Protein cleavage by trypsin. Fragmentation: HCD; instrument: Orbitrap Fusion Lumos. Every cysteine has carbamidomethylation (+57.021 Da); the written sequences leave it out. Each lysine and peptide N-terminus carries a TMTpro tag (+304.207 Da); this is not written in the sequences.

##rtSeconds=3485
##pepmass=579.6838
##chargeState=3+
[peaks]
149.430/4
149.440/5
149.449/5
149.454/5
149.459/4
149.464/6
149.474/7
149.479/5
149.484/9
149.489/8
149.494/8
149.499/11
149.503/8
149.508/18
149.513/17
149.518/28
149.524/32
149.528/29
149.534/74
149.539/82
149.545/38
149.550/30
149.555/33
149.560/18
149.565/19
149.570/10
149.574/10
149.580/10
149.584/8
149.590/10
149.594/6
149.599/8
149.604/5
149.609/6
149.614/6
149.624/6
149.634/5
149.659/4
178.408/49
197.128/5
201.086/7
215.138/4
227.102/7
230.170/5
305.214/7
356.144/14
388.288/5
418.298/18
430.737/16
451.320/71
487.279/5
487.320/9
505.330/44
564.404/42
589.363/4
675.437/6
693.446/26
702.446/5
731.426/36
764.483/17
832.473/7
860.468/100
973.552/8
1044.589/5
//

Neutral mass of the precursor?
First m/z − 1.00728, then × 3: 1736.030 Da.

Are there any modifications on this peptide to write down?
None to report.

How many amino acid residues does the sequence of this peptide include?
10 residues in total.

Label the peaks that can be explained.
305.214 [whole tag] | 356.144 [internal PEE] | 418.298 [b1] | 451.320 [y1] | 487.320 [b2-H2O] | 505.330 [b2] | 564.404 [y2] | 675.437 [y3-H2O] | 693.446 [y3] | 731.426 [b4] | 764.483 [y4] | 832.473 [a5] | 860.468 [b5] | 973.552 [b6] | 1044.589 [b7]

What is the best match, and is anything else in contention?
  LSPEELAELK	secure, 99%

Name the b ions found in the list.
b1, b2, b4, b5, b6 and b7.

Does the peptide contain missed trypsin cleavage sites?
None were missed.